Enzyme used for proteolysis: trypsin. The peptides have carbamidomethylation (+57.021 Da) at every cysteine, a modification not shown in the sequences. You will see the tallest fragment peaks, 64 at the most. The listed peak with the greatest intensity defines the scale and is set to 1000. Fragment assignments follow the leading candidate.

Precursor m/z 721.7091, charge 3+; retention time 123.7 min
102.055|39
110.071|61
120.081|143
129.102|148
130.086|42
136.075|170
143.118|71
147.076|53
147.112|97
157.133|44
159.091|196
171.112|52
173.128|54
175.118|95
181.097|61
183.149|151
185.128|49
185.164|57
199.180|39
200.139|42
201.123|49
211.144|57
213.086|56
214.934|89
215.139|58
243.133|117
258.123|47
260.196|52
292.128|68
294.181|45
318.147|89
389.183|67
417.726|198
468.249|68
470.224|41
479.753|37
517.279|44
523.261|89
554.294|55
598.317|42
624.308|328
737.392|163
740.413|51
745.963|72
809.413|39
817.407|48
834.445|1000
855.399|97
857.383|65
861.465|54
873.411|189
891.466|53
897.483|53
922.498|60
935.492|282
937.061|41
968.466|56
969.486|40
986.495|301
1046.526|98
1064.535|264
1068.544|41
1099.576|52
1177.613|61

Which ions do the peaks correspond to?
imm E	102.06
imm F	120.08
a_2	143.12
b_2	171.11
internal SI-CO	173.13
y_1	175.12
internal PI-CO	183.15
internal AK	200.14
internal SI	201.12
internal PI	211.14
internal PD	213.09
internal IT	215.14
internal IE	243.13
b_3	318.15
b_4	389.18
y_7²⁺	417.73
y_8²⁺	468.25
internal PDGSI	470.22
b_5	517.28
y_4	523.26
y_5	624.31
y_6	737.39
b_9-CH4SO	809.41
y_7	834.45
b_9-H2O	855.40
b_9	873.41
b_10-CH4SO	922.50
y_8	935.49
b_10	986.50
y_9-H2O	1046.53
y_9	1064.54
b_11	1099.58
y_10	1177.61

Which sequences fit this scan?
GLM[Oxidation]AKPDGSIIETPITSNFR, firm

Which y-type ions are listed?
y1, y4, y5, y6, y7, y8, y9 and y10.

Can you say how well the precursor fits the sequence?
The error is +0.6 ppm relative to the theoretical m/z of 721.7087.

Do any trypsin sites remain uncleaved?
It has none.

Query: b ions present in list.
b2, b3, b4, b5, b9, b10 and b11.